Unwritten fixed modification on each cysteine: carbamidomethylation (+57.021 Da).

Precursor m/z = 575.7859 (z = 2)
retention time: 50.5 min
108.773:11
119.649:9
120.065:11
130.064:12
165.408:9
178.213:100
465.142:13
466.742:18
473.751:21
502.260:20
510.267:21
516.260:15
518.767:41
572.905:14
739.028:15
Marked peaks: 120.065 y1 | 510.267 y4 | 516.260 b7++
What it could be: {"[Gln->pyro-Glu]-QWTK[GG]RYAT": "very likely"}
Chemical formula: C52H75N15O15
Error: +0.5 ppm
Share of listed intensity explained: 14%
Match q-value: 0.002
Stretches of unproven order: Q1-K4, R5-A7

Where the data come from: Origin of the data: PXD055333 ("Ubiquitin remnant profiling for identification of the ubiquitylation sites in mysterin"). Sample from Homo sapiens. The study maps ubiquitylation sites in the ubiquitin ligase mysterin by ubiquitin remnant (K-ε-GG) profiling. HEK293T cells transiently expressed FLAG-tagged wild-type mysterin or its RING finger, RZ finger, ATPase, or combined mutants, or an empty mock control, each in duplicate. Conditions of this sample: strain: HEK293T; material: cells; extract: K-ε-GG ubiquitin remnant peptide enrichment. Enzymatic digestion was performed using trypsin. Which instrument and fragmentation? Orbitrap Fusion Lumos and HCD.